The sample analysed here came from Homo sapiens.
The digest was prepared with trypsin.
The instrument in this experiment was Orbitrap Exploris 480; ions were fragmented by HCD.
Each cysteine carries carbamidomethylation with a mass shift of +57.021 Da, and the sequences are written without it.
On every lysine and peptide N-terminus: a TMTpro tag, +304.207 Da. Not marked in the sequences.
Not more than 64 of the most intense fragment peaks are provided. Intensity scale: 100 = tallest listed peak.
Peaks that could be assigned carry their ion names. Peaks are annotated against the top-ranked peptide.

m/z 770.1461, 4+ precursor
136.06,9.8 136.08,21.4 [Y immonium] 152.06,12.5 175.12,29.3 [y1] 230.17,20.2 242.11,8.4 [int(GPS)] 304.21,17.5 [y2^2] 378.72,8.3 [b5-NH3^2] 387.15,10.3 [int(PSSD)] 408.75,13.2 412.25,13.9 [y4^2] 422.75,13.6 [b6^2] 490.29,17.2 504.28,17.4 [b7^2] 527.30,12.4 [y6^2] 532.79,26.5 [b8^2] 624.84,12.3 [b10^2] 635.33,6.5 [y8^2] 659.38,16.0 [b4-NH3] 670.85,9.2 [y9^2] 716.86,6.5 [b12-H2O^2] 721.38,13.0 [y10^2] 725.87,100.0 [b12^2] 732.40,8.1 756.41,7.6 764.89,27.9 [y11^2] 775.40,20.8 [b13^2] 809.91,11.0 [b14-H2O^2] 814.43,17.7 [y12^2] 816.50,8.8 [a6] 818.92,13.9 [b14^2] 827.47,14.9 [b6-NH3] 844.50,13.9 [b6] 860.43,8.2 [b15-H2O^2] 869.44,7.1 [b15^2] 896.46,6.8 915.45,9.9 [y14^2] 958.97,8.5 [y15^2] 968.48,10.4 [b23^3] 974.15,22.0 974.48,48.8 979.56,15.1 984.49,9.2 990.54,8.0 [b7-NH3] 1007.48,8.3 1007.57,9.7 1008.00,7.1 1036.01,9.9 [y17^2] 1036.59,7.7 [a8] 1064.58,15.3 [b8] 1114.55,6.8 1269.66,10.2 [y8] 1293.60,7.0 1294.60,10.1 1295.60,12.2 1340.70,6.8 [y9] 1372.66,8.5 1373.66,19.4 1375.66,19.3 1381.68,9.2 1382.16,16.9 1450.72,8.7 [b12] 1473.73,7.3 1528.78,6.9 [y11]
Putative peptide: RTGGPAYGPSSDVSTASETESEKR
Chance of being right: 99%
Elemental formula: C116[13C]14H211N33[15N]4O48
Monoisotopic mass: 3076.5558 Da
Mass error: -0.2 ppm
Bond coverage: 14 of 23
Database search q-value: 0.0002
Organism: Homo sapiens
Precursor neutral mass: 3076.555 Da